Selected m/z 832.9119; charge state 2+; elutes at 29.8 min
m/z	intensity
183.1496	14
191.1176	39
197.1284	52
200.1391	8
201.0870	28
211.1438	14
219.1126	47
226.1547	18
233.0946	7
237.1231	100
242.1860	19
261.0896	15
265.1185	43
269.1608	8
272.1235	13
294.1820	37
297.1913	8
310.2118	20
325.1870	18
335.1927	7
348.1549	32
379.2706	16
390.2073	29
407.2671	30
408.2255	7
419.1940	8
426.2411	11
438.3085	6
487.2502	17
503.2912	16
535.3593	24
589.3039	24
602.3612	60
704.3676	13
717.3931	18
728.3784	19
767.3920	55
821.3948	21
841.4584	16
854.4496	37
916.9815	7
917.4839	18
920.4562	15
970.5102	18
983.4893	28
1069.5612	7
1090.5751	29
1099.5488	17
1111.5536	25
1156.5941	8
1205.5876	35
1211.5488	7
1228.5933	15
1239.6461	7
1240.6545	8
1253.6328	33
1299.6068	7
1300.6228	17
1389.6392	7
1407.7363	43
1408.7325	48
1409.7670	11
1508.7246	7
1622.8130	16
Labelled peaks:
a2+ 237.1231
b2+ 265.1185
y3+ 335.1927
y7+ 767.3920
y10+ 1069.5612
y11+ 1156.5941
y12+ 1253.6328
Top hit: TYFPSSSKPTAYSTK (very likely, 85%)
Modified residues: none | Formula: C76H113N17O25 | Calculated mass: 1663.8094 Da | Precursor mass error: -0.1 ppm | Backbone bonds with an ion: 6 of 14 | Protein match: Uncharacterized protein (LMXM_13_0070, E9AP41) | Residues: 163-177 | Species: Leishmania mexicana | Order not fixed by the main ion series: T1-Y2, S6-K8, P9-Y12, S13-K15
Probable co-eluting peptide: FAEAEEELRQANTR, 2+, precursor 832.41. Ions: b2+ 219.1126, b3+ 348.1549, y3+ 390.2073, b4+ 419.1940, y5+ 589.3039

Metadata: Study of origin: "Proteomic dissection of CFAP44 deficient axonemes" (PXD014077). Biological source: Leishmania mexicana MHOM/GT/2001/U1103. The sample: strain: MHOM/GT/2001/U1103 Cas9 T7; material: flagellar skeletons (axonemes) of promastigotes; genotype: parental (Cas9 T7); extract: detergent- and salt-insoluble flagellar skeleton fraction. Protease used: trypsin. Measured on Q Exactive (HCD).